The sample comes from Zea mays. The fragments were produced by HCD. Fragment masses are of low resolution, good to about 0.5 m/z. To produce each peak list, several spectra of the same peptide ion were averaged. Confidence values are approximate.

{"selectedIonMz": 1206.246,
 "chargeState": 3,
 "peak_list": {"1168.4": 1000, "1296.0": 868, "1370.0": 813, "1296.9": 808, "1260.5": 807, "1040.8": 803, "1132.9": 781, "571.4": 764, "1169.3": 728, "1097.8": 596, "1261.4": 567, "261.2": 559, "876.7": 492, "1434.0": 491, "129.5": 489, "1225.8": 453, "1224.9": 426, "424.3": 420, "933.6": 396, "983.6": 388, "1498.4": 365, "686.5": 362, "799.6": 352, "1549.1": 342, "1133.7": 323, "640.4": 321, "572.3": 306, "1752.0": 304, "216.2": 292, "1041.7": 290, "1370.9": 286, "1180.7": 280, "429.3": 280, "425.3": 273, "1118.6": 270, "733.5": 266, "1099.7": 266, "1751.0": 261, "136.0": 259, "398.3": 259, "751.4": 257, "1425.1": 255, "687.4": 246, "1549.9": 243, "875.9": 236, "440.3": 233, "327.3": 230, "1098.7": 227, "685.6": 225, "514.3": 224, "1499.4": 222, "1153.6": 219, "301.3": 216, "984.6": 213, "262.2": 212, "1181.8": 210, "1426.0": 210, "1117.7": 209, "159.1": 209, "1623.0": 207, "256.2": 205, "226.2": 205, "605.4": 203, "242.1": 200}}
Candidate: SATNM(ox)TEQFAALAALSQN(deam)PGQVRDDALLDFYNK - 0.50; alternatively SATNM(ox)TEQFAALAALSQNPGQ(deam)VRDDALLDFYNK - 0.30; alternatively SATNM(ox)TEQFAALAALSQ(deam)NPGQVRDDALLDFYNK - 0.10
Ions assigned (best match): 159.1: b2; 242.1: b3-H2O; 261.2: y2; 424.3: y3; 440.3: b8²⁺; 571.4: y4; 572.3: y4 iso1; 605.4: b6-NH3; 685.6: y11²⁺; 686.5: y5; 733.5: b7-H2O; 751.4: b7; 799.6: y6; 876.7: b17²⁺; 933.6: y16²⁺; 983.6: y8; 984.6: y8 iso1; 1040.8: y18²⁺; 1097.8: y19²⁺; 1132.9: y20²⁺; 1224.9: y22²⁺; 1260.5: b24²⁺ or y23²⁺; 1296.0: y24²⁺; 1370.0: y25²⁺; 1434.0: y26²⁺; 1498.4: y27²⁺; 1549.1: y28²⁺; 1751.0: y15; 1752.0: y15 iso1